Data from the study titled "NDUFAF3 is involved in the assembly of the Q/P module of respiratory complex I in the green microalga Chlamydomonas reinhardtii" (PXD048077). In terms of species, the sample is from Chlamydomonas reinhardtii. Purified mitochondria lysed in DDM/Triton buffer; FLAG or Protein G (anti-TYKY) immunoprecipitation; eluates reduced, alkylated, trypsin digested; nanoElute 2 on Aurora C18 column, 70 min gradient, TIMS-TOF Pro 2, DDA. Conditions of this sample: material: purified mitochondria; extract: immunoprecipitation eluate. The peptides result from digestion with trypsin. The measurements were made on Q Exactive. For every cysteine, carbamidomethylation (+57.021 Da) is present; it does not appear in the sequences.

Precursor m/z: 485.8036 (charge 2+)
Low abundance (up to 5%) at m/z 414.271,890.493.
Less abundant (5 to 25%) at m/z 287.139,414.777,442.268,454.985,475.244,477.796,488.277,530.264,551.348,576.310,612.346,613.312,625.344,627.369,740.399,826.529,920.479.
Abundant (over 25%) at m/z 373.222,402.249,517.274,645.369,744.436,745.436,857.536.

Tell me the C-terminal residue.
Arginine, symbol R.

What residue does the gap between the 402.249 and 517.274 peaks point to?
Measured gap 115.025 versus residue mass 115.027: a match to aspartate (D).

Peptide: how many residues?
A total of 9 residues.

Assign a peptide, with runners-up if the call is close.
LLVKDVGAR [almost certain, 99%]

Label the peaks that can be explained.
- 402.249: y4
- 517.274: y5
- 645.369: y6
- 744.436: y7
- 857.536: y8
- 627.369: y6-H2O
- 551.348: b5-H2O
- 442.268: internal VKDV

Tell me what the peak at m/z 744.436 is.
The ion observed at m/z 744.436 is y7. It represents the last 7 residues (VKDVGAR), charge 1+.

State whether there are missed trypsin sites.
Cleavage was missed after K4, for a total of 1.

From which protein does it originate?
Phototropin (PHOT, Q8LPD9), residues 688 to 696.

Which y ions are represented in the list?
y4, y5, y6, y7 and y8.